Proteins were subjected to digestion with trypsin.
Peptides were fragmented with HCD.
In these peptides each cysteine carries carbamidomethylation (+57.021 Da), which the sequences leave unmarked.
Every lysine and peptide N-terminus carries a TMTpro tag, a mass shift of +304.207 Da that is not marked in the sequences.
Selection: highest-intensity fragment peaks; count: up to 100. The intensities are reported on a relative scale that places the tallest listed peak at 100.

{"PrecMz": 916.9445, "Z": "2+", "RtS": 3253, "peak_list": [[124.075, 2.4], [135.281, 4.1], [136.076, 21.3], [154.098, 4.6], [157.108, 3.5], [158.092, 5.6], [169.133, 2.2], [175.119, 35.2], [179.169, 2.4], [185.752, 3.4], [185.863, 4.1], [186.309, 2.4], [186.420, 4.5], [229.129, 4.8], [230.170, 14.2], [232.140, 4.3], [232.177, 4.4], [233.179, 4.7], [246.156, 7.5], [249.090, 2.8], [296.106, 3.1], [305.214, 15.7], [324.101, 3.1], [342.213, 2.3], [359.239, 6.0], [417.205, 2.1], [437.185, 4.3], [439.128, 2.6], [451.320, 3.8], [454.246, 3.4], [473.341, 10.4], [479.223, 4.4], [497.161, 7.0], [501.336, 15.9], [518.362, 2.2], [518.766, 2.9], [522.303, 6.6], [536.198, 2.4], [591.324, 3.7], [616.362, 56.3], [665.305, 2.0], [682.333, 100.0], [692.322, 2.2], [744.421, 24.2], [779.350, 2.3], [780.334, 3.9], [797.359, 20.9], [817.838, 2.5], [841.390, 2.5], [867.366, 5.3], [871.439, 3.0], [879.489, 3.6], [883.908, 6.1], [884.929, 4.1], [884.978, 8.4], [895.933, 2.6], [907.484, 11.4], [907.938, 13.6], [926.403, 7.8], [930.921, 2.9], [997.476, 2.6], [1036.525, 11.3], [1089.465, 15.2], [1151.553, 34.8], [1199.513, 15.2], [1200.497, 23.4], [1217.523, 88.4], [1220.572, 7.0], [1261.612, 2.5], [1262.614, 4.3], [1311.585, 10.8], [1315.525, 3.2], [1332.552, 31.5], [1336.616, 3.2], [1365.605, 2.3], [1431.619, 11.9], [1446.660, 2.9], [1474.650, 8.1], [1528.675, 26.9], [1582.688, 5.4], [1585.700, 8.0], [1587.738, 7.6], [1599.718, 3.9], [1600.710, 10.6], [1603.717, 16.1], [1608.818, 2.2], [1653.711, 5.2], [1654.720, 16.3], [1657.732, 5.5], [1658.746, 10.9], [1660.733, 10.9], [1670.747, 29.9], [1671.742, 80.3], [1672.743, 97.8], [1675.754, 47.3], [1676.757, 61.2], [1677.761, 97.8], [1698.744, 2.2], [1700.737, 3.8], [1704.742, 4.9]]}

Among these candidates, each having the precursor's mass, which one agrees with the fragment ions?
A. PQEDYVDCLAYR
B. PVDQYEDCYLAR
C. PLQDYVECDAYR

Candidate B.

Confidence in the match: 0.99
Assignments:
  136.076 imm(Y)
  157.108 y1-H2O
  158.092 y1-NH3
  175.119 y1
  229.129 y2-NH3
  246.156 y2
  296.106 internal CY-CO
  305.214 tag ion
  324.101 internal CY
  342.213 y3-NH3
  359.239 y3
  437.185 internal CYL
  439.128 internal DCY
  473.341 a2
  501.336 b2
  522.303 y4
  536.198 internal DQYE
  616.362 b3
  665.305 y5-NH3
  682.333 y5
  744.421 b4
  779.350 y6-H2O
  780.334 y6-NH3
  797.359 y6
  879.489 a5
  907.484 b5
  907.938 precursor-H2O++
  926.403 y7
  1036.525 b6
  1089.465 y8
  1151.553 b7
  1199.513 y9-H2O
  1200.497 y9-NH3
  1217.523 y9
  1311.585 b8
  1315.525 y10-NH3
  1332.552 y10
  1431.619 y11
  1446.660 a9
  1474.650 b9
  1587.738 b10